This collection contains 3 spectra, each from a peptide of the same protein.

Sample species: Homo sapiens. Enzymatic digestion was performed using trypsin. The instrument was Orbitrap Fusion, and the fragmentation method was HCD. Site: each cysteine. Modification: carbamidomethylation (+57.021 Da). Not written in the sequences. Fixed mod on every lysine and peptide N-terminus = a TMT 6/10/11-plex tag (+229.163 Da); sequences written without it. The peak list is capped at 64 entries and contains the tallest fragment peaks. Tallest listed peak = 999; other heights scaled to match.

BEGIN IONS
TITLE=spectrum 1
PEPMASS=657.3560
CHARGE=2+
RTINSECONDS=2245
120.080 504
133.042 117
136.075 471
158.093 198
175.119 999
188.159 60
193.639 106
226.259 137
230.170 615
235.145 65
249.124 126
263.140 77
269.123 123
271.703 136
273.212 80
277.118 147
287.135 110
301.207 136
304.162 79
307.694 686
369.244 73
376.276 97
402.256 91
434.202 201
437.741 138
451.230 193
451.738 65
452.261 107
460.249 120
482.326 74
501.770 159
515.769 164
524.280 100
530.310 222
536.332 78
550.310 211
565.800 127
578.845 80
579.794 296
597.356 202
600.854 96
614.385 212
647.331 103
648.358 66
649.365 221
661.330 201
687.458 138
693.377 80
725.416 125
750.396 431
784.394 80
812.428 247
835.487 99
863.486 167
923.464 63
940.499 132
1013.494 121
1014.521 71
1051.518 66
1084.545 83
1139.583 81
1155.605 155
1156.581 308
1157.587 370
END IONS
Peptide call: ATQYGIFER
Match confidence: 99%
Peaks accounted for: imm F = 120.080; imm Y = 136.075; y1-NH3 = 158.093; y1 = 175.119; whole tag = 230.170; a1 = 273.212; y2-NH3 = 287.135; b1 = 301.207; y2 = 304.162; b2 = 402.256; y3-NH3 = 434.202; y3 = 451.230; b3 = 530.310; prec-H2O²⁺ = 648.358; b4 = 693.377; b5 = 750.396; y6 = 784.394; a6 = 835.487; b6 = 863.486; y8 = 1013.494; b8 = 1139.583

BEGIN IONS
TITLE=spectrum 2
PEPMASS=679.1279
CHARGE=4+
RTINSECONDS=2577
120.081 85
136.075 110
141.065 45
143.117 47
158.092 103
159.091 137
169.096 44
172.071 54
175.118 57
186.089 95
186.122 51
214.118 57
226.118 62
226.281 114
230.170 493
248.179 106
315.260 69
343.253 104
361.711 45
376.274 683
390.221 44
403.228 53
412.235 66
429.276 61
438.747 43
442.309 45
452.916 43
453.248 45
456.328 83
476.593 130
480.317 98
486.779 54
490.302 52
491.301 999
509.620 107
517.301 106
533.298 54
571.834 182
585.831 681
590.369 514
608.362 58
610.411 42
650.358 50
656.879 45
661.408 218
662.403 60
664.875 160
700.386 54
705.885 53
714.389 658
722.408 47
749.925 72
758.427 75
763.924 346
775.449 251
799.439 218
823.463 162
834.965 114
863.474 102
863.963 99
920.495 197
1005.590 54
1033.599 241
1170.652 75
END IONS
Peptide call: IHQNTPLHWAVAAGNVNAVDK
Match confidence: 99%
Peaks accounted for: internal NA-CO = 158.092; imm W = 159.091; internal GN = 172.071; internal NA = 186.089; internal NV-CO = 186.122; internal NV = 214.118; whole tag = 230.170; a1 = 315.260; b1 = 343.253; b4²⁺ = 361.711; y1 = 376.274; b5-H2O²⁺ = 403.228; b5²⁺ = 412.235; b9³⁺ = 452.916; b9³⁺+i = 453.248; b10³⁺ = 476.593; b2 = 480.317; y2 = 491.301; b11³⁺ = 509.620; b7²⁺ = 517.301; b12³⁺ = 533.298; b8²⁺ = 585.831; y3 = 590.369; b3 = 608.362; y4 = 661.408; b10-NH3²⁺ = 705.885; b10²⁺ = 714.389; b4 = 722.408; y5-NH3 = 758.427; b11²⁺ = 763.924; y5 = 775.449; b12²⁺ = 799.439; b5 = 823.463; b13²⁺ = 834.965; b14²⁺ = 863.474; b15²⁺ = 920.495; b7 = 1033.599; b8 = 1170.652

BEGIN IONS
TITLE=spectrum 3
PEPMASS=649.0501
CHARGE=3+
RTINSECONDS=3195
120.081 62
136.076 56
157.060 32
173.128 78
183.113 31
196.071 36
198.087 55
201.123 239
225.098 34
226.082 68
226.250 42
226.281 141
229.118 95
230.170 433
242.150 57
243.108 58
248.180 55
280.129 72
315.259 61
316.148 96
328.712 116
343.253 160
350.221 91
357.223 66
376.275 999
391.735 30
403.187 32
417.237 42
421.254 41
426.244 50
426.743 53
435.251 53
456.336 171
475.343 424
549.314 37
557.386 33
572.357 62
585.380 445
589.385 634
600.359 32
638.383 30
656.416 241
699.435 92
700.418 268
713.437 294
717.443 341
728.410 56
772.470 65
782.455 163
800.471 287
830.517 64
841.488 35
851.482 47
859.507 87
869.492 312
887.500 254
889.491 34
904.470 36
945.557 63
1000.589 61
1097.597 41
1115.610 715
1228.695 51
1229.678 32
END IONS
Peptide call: LLEAGSSLDIQNVK
Match confidence: 99%
Peaks accounted for: internal SL-CO = 173.128; internal SL-H2O = 183.113; internal SL = 201.123; internal LD = 229.118; whole tag = 230.170; internal IQ = 242.150; internal QN = 243.108; a1 = 315.259; internal SLD = 316.148; b1 = 343.253; y1 = 376.275; b2 = 456.336; y2 = 475.343; a3 = 557.386; y3-NH3 = 572.357; b3 = 585.380; y3 = 589.385; b4 = 656.416; y4-H2O = 699.435; y4-NH3 = 700.418; b5 = 713.437; y4 = 717.443; a6 = 772.470; b6-H2O = 782.455; b6 = 800.471; a7 = 859.507; b7-H2O = 869.492; b7 = 887.500; y6 = 945.557; b8 = 1000.589; b9-H2O = 1097.597; b9 = 1115.610; b10 = 1228.695

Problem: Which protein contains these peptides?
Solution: Palmitoyltransferase ZDHHC13 (ZDHHC13, Q8IUH4).

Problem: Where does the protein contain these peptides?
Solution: ATQYGIFER (56-64), IHQNTPLHWAVAAGNVNAVDK (215-235), LLEAGSSLDIQNVK (236-249).

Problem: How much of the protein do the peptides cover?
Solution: The peptides cover 44 of the 622 residues, i.e. 7%.